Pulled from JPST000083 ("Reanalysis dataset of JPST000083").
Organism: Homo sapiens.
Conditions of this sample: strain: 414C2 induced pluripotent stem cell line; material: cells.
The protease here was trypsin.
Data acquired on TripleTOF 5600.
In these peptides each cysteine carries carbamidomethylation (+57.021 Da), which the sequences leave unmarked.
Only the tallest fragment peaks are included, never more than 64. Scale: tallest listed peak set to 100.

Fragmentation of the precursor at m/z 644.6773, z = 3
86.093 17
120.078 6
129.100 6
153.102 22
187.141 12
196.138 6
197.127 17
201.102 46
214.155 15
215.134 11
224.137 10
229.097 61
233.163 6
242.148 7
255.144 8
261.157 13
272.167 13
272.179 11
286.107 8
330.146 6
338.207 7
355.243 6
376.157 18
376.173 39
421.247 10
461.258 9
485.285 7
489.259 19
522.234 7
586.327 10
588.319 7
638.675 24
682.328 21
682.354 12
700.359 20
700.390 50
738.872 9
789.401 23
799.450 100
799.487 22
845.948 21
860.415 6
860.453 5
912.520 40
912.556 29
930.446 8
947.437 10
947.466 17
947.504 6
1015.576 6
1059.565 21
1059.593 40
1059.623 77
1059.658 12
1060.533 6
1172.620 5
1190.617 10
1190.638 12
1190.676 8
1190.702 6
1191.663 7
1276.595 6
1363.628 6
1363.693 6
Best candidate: QLLTLSSELSQARDENK
Probability correct: 99%
Could also be: none found
Modifications: none; Molecular formula: C80H138N24O31; Monoisotopic mass: 1930.9960 Da; Cleavages seen: 9 of 16; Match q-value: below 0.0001; Neutral mass: 1931.010 Da
Annotation: a2 214.16, b2-H2O 224.14, b2 242.15, y2 261.16, b3-NH3 338.21, p-H2O³⁺ 638.68, y12²⁺ 682.33, y13²⁺ 738.87, y14²⁺ 789.40, y15²⁺ 845.95, y7 860.42, y8-NH3 930.45, y8 947.47, y9 1060.53, y11 1276.60, y12 1363.63